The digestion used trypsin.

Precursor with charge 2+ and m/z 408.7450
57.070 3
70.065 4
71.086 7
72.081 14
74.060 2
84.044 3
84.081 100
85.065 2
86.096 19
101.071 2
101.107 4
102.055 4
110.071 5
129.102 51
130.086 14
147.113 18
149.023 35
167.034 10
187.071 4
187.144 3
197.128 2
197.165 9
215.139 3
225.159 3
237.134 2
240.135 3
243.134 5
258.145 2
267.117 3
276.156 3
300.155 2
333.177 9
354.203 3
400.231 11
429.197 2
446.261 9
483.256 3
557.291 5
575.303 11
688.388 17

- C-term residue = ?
  K = lysine.

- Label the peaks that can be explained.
  immonium E-H2O at 84.044, immonium K-NH3 at 84.081, immonium L/I at 86.096, a1+ at 101.107, immonium E at 102.055, y1-H2O+ at 129.102, y1-NH3+ at 130.086, y1+ at 147.113, b2-NH3+ at 225.159, y2-H2O+ at 258.145, y2+ at 276.156, internal ELG at 300.155, y3+ at 333.177, b3-NH3+ at 354.203, precursor-NH3++ at 400.231, internal ELGE at 429.197, y4+ at 446.261, y5-H2O+ at 557.291, y5+ at 575.303, y6+ at 688.388

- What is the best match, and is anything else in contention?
  KLELGEK
ID confidence: 0.98

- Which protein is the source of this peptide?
  Malate:quinone oxidoreductase (mqo, O24913, Helicobacter pylori), residues 388 to 394.

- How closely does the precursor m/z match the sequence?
  The deviation from the calculated m/z of 408.7449 is +0.2 ppm.